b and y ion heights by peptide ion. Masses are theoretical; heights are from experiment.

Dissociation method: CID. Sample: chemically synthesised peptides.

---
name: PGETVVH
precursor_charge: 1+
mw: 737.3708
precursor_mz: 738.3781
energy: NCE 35
productMz: [255.145, 284.124, 354.214, 385.172, 455.261, 484.240, 583.309, 584.304, 641.325]
I: [11, 32, 4, 13, 11, 50, 100, 3, 3]
ion: ["y(2)", "b(3)", "y(3)", "b(4)", "y(4)", "b(5)", "b(6)", "y(5)", "y(6)"]

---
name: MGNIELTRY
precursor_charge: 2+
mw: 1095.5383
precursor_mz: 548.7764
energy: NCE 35
productMz: [182.081, 189.069, 303.112, 338.182, 397.724, 416.196, 439.230, 454.745, 458.239, 483.256, 552.314, 658.323, 681.357, 759.371, 794.441, 908.484, 915.472, 965.505]
I: [7, 2, 27, 16, 2, 23, 29, 2, 38, 4, 7, 8, 100, 3, 16, 7, 17, 10]
ion: ["y(1)", "b(2)", "b(3)", "y(2)", "y(6) 2+", "b(4)", "y(3)", "y(7) 2+", "b(8) 2+", "y(8) 2+", "y(4)", "b(6)", "y(5)", "b(7)", "y(6)", "y(7)", "b(8)", "y(8)"]

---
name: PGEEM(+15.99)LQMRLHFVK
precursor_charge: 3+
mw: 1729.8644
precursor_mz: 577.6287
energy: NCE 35
productMz: [246.181, 284.124, 393.250, 413.167, 465.771, 529.800, 530.309, 544.747, 560.202, 586.342, 601.289, 643.393, 659.860, 669.818, 673.286, 724.381, 743.352, 788.902, 792.887, 799.494, 801.345, 817.413]
I: [5, 4, 6, 8, 7, 4, 8, 6, 30, 4, 4, 2, 24, 37, 1, 23, 55, 31, 100, 4, 8, 80]
ion: ["y(2)", "b(3)", "y(3)", "b(4)", "y(7) 2+", "y(8) 2+", "y(4)", "b(9) 2+", "b(5)", "y(9) 2+", "b(10) 2+", "y(5)", "y(10) 2+", "b(11) 2+", "b(6)", "y(11) 2+", "b(12) 2+", "y(12) 2+", "b(13) 2+", "y(6)", "b(7)", "y(13) 2+"]